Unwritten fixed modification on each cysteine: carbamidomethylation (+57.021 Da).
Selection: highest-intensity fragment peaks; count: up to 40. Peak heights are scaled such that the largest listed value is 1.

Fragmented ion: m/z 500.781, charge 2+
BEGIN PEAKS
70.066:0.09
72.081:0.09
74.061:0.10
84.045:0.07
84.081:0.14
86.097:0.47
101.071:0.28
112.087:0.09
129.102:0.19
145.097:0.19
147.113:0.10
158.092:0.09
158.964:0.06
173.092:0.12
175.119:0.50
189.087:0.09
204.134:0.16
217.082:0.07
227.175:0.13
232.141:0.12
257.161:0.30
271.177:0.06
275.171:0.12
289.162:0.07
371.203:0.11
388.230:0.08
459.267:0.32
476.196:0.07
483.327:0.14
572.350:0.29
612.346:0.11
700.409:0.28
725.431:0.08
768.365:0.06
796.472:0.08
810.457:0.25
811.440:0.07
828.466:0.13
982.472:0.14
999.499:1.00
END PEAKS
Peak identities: 175.119: y1+ +R, 289.162: y2+ +N, 388.230: y3+ +V, 459.267: y4+ +A, 572.350: y5+ +I, 700.409: y6+ +Q, 828.466: y7+ +Q, 173.092: b2+ +TA, 158.092: y1-NH3+, 371.203: y3-NH3+, 811.440: y7-NH3+, 74.061: a1+, 145.097: a2+, 72.081: immonium V, 84.045: immonium Q-NH3, 86.097: immonium L/I, 101.071: immonium Q, 112.087: immonium R-NH3
Leading candidate: TAQQIAVNR (confidence 99%)
Modified residues: none | Molecular formula: C41H73N15O14 | Share of listed intensity explained: 48% | Bond coverage: 7 of 8 | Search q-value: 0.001 | Order not shown by the fragments: T1-A2

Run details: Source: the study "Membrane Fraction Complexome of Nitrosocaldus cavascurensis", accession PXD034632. Sample origin: Candidatus Nitrosocaldus cavascurensis. Sample details: material: cell membrane fraction; medium: freshwater medium with 1 mM ammonium chloride and 1 mM pyruvate; setting: bioreactor batch culture at 68 °C, pH 7.0; extract: n-dodecyl-beta-D-maltoside solubilized membrane proteins, blue-native PAGE gel bands. Proteolysis was carried out with trypsin. The data come from Q Exactive HF. Where isotope peaks gave a fragment's charge, it was converted to its singly charged m/z.